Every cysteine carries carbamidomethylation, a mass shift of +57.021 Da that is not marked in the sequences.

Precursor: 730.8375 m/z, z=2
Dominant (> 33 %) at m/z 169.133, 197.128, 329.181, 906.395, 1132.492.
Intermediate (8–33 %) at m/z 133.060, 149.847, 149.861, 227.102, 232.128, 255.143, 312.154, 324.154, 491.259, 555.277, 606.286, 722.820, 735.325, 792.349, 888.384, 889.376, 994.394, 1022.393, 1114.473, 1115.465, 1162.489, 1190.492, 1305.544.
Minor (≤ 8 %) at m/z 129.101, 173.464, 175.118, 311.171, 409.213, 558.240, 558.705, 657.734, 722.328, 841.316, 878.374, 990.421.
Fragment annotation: 133.060 [y1]; 169.133 [PV-28 internal]; 197.128 [PV internal]; 227.102 [PE internal]; 232.128 [y2]; 311.171 [y3-18]; 312.154 [y3-17]; 324.154 [PEP internal]; 329.181 [y3]; 491.259 [b3]; 555.277 [y5]; 558.240 [b9-17^2+]; 606.286 [b4]; 722.328 [precursor-17^2+]; 735.325 [b5]; 792.349 [b6]; 888.384 [b7-18]; 889.376 [b7-17]; 906.395 [b7]; 1114.473 [b9-18]; 1115.465 [b9-17]; 1132.492 [b9]
Match: K(gg)FTDEGNPEPVN (99%)
Mods: a diglycine remnant of ubiquitin on K1 | Monoisotopic mass: 1459.6579 Da | Precursor error: +1.7 ppm | Bonds covered: 8 of 11 | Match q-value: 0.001 | Species: Mus musculus | Measured neutral mass: 1459.660 Da | Specificity: one end was not made by the enzyme

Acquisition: Sample source (organism): Mus musculus. Experimental condition: material: liver tissue; health: tumour-adjacent tissue. Peptides were generated by digestion with trypsin. Setup: Orbitrap Fusion, HCD.